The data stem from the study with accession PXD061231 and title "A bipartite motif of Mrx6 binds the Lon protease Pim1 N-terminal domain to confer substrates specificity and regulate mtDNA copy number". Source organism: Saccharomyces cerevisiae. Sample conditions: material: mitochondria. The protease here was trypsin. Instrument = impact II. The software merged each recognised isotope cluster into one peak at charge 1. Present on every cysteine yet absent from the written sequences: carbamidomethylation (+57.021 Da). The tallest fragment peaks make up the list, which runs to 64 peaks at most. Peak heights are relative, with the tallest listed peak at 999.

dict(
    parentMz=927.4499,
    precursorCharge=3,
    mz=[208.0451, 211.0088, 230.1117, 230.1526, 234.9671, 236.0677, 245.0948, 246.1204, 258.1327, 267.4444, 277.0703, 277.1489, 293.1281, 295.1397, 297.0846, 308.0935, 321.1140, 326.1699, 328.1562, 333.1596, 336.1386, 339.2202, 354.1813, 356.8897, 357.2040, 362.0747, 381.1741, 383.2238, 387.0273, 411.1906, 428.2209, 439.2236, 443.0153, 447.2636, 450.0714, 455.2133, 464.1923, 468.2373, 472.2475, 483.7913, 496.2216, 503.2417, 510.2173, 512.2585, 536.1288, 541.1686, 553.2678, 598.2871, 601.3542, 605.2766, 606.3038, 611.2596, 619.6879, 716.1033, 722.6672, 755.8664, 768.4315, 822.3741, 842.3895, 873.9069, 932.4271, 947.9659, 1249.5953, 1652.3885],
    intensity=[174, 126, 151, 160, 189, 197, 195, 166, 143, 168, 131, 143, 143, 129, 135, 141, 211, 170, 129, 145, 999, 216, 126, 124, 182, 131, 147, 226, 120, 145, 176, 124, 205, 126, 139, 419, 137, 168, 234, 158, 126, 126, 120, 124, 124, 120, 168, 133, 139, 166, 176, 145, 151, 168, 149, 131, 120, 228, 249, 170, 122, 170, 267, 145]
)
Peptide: MFGFQYLPLDELDYIIHSSYNSK 90%
Formula: C130H186N28O38S; Intensity explained: 19%; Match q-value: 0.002; Source protein: Putative mitochondrial translation system component PET127 (PET127, P32606); Position in protein: 465-487; Organism: Saccharomyces cerevisiae; Precursor neutral mass: 2779.328 Da
Identified fragments: 336.1386 -> b3 | 842.3895 -> y14++ | 822.3741 -> y7 | 606.3038 -> y10++ | 468.2373 -> y8++ | 611.2596 -> b5 | 598.2871 -> y5